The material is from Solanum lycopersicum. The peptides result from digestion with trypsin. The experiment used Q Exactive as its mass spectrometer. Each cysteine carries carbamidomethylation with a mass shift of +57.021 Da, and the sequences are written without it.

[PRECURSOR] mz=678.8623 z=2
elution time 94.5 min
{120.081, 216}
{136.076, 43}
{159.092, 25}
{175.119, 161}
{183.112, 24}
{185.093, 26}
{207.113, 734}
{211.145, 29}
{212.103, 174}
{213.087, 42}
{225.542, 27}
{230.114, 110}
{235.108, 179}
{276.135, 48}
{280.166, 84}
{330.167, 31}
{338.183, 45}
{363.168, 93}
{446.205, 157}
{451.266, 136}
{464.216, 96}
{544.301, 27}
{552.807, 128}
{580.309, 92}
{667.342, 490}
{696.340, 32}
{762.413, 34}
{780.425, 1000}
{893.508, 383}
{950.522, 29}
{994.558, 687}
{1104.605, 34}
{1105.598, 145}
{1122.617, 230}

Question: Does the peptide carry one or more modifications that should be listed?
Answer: No, there is none to report.

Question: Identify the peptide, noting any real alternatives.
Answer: {"SFQTILSEIYR": 0.99}

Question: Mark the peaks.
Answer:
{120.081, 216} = imm(F)
{136.076, 43} = imm(Y)
{159.092, 25} = ?
{175.119, 161} = y1
{183.112, 24} = ?
{185.093, 26} = ?
{207.113, 734} = a2
{211.145, 29} = ?
{212.103, 174} = internal QT-H2O
{213.087, 42} = ?
{225.542, 27} = ?
{230.114, 110} = internal QT
{235.108, 179} = b2
{276.135, 48} = internal FQ
{280.166, 84} = ?
{330.167, 31} = internal LSE
{338.183, 45} = y2
{363.168, 93} = b3
{446.205, 157} = b4-H2O
{451.266, 136} = y3
{464.216, 96} = b4
{544.301, 27} = ?
{552.807, 128} = y9-H2O++
{580.309, 92} = y4
{667.342, 490} = y5
{696.340, 32} = ?
{762.413, 34} = y6-H2O
{780.425, 1000} = y6
{893.508, 383} = y7
{950.522, 29} = ?
{994.558, 687} = y8
{1104.605, 34} = y9-H2O
{1105.598, 145} = y9-NH3
{1122.617, 230} = y9

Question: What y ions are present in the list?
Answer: y1, y2, y3, y4, y5, y6, y7, y8 and y9.